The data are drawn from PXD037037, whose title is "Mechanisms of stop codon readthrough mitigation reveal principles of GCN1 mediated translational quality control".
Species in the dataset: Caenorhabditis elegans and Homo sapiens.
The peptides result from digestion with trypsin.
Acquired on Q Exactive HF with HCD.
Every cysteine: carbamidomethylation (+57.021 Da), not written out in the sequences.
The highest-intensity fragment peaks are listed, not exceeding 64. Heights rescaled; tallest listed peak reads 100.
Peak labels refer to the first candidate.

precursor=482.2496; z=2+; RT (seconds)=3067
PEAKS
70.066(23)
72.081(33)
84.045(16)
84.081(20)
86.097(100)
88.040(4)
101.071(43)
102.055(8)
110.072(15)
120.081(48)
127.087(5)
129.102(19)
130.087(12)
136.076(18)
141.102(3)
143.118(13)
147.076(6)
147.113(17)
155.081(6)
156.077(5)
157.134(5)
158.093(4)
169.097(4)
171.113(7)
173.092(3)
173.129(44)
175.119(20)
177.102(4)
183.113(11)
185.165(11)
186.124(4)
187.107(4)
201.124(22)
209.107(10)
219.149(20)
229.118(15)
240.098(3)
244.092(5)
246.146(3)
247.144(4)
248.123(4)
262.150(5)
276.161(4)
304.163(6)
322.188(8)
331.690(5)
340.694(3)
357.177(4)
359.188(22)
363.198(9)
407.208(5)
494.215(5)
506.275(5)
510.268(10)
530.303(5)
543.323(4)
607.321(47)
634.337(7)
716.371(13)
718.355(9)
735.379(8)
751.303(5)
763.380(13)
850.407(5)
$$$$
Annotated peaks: y1 (175.119); y2 (262.150); y3 (363.198); y4 (510.268); y5 (607.321); y5 2+ (304.163); y6 (735.379); y7 (850.407); b2 (229.118); b3 (357.177); y1-NH3 (158.093); y6-NH3 (718.355); y6-H2O 2+ (359.188); a2 (201.124); DQ internal (244.092); imm(P) (70.066); imm(Q-NH3) (84.045); imm(L/I) (86.097); imm(D) (88.040); imm(Q) (101.071); imm(F) (120.081)
Candidate sequences:
#1 LDQPFTSR (0.99)
Theoretical neutral mass: 962.4821 Da
Precursor error: +2.6 ppm
Intensity explained: 51%
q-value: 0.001
Source protein: Uncharacterized protein B0464.6 (B0464.6, Q03564)
Protein positions: 546-553
Organism: Caenorhabditis elegans
Measured neutral mass: 962.485 Da
Residues whose order the peaks leave open: none